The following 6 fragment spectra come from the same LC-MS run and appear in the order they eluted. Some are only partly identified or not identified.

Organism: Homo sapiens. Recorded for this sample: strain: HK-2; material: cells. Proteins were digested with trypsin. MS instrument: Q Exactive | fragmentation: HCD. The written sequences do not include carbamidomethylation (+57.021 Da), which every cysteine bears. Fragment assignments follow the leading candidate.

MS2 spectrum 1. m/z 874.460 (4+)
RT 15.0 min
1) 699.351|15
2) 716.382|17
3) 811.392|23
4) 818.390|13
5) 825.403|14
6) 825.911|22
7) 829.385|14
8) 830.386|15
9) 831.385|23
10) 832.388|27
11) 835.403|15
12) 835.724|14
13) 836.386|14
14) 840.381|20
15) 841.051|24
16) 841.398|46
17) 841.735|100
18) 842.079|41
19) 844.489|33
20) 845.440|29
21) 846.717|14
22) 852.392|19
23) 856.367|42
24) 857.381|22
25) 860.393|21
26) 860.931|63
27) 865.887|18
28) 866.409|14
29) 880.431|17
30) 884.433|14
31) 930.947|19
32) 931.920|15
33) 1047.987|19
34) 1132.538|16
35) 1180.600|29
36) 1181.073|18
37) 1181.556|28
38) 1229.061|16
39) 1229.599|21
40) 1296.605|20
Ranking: unknown

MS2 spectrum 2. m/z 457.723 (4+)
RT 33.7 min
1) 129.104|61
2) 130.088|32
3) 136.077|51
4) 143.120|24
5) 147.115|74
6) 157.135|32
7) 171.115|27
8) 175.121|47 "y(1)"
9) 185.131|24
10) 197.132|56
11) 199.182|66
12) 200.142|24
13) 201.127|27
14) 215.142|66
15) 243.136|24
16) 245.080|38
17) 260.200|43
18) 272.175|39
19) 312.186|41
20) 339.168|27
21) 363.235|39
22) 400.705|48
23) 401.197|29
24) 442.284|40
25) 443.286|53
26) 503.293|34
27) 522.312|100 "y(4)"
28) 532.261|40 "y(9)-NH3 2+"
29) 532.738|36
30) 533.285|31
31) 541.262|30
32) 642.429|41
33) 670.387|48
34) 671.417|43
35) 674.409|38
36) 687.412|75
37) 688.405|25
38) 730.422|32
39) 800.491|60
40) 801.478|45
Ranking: {"DGAHHMVDSNEISFIR": 0.40, "other": 0.60}

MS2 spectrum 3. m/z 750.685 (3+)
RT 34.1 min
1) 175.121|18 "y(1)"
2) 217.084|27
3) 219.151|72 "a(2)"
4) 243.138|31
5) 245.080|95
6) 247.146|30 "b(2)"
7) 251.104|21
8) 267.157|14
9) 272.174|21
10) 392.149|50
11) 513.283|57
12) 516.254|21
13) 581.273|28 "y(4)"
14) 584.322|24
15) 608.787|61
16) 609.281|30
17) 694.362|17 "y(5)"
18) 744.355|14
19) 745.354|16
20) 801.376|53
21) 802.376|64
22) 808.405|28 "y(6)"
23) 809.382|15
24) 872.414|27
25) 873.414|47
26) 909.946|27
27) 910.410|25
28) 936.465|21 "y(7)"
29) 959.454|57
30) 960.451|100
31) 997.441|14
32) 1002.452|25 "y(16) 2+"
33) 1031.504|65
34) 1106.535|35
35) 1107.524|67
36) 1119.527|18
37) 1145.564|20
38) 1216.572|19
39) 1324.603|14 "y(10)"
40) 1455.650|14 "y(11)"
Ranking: {"FVANPEHMEMQQNIENYR": 0.90}
PTMs: none; Chemical formula: C96H144N28O31S2; Intensity explained: 19%; Protein's organism: Homo sapiens; Residues the ladder does not order: F1-V2, A3-H7, E9-Q11, E15-Y17

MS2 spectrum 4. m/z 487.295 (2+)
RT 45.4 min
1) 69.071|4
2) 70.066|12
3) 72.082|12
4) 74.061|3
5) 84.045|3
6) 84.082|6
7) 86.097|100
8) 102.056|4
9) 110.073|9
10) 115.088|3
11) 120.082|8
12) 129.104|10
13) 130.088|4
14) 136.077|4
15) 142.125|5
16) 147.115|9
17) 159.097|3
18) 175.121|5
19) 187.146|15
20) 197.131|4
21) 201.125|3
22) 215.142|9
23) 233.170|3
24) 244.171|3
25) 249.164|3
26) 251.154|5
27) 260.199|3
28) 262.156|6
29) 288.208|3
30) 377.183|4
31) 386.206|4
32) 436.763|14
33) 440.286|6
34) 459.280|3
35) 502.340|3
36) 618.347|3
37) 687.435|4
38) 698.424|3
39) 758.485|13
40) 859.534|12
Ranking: unknown

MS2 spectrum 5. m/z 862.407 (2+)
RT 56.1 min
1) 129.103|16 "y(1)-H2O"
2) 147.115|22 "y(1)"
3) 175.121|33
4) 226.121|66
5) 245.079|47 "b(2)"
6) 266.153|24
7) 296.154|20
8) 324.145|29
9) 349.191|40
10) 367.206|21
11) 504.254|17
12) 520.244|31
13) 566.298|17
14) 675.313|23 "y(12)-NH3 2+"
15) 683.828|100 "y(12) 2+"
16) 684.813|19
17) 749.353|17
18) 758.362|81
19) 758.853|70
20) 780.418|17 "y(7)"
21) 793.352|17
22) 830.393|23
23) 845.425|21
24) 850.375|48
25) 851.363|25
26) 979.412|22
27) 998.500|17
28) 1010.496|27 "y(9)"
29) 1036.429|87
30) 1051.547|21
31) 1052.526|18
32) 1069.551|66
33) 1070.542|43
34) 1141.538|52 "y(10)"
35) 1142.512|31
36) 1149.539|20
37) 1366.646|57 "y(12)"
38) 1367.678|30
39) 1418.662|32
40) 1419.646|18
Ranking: {"EDIPQMDDAFSQTVK": 0.90}
PTMs: none; Chemical formula: C73H114N18O28S; Intensity explained: 26%; Protein's organism: Homo sapiens; Residues the ladder does not order: E1-D2, P4-Q5, A9-V14

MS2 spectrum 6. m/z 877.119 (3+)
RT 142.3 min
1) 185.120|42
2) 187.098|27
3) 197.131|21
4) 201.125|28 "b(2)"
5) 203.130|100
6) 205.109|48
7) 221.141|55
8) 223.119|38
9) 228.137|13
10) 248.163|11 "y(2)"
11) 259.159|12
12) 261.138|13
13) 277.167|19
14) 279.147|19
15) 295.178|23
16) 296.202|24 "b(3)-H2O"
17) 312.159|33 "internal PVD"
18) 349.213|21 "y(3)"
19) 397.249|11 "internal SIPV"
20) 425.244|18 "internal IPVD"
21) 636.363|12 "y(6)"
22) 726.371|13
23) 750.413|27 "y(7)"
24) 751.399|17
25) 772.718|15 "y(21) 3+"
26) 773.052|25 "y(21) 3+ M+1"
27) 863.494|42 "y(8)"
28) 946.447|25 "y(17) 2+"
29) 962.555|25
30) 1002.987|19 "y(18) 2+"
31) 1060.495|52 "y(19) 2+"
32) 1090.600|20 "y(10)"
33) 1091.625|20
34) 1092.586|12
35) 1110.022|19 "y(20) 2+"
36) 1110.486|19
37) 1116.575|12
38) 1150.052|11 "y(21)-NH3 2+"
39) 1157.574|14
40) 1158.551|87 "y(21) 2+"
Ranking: {"ISIPVDISDSDMMLNIINSSITTK with a sodium ion in place of a proton (+21.982 Da); the site is not settled": 0.90}
Protein's organism: Homo sapiens